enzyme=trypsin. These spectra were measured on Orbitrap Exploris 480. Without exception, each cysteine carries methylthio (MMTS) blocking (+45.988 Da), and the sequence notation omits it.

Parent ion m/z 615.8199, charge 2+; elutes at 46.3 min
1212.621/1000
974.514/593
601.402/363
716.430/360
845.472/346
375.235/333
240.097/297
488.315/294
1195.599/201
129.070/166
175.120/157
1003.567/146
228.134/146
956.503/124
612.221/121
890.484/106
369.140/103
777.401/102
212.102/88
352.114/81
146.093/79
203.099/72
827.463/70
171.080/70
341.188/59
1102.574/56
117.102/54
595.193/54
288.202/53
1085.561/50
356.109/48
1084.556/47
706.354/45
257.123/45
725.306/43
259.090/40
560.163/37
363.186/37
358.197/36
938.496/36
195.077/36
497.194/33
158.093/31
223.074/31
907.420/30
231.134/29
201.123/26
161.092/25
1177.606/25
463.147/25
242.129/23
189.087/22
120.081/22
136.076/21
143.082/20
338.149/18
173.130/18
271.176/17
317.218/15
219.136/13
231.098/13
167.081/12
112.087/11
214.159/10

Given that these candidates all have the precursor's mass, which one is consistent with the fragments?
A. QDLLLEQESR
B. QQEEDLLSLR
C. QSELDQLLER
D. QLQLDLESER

B; QQEEDLLSLR. Per candidate, the matched b and y ions number 2 for A, 10 for B, 2 for C and 2 for D.

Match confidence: 99%
Fragment annotation: 112.087: imm(R-NH3), 158.093: y1-NH3, 173.130: LS-CO internal, 175.120: y1, 201.123: LS internal, 231.098: EE-CO internal, 240.097: b2-NH3, 257.123: b2, 259.090: EE internal, 271.176: y2-NH3, 288.202: y2, 369.140: b3-NH3, 375.235: y3, 488.315: y4, 497.194: b4-H2O, 601.402: y5, 612.221: b5-H2O, 716.430: y6, 725.306: b6-H2O, 827.463: y7-H2O, 845.472: y7, 956.503: y8-H2O, 974.514: y8, 1084.556: y9-H2O, 1085.561: y9-H2O M+1, 1102.574: y9